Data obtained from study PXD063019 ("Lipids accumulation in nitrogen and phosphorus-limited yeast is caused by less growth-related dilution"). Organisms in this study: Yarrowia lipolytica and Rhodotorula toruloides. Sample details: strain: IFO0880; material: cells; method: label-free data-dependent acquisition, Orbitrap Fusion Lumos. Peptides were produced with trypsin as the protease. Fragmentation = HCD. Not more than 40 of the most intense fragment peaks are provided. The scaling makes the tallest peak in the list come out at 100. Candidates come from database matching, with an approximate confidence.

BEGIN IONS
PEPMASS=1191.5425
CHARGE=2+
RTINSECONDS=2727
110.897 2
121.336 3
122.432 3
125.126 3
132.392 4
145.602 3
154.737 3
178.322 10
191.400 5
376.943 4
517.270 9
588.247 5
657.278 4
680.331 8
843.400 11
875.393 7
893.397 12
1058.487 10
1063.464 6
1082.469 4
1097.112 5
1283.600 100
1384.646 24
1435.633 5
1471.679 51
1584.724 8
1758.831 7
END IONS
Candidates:
  FASGSSSSSISTPQSQYYGGEVR (90%)
PTMs: none | Molecular formula: C101H152N28O39 | Observed mass: 2381.070 Da | Peptide ends: one end was not made by the enzyme | Order not fixed by the main ion series: F1-S7, S8-I10, P13-Q14, S15-Q16, G19-R23
Identified fragments: {"y5+": 517.270, "y6+": 680.331, "y7+": 843.400, "y9+": 1058.487, "y11+": 1283.600, "y12+": 1384.646, "y13+": 1471.679, "y16+": 1758.831, "b10-H2O+": 893.397}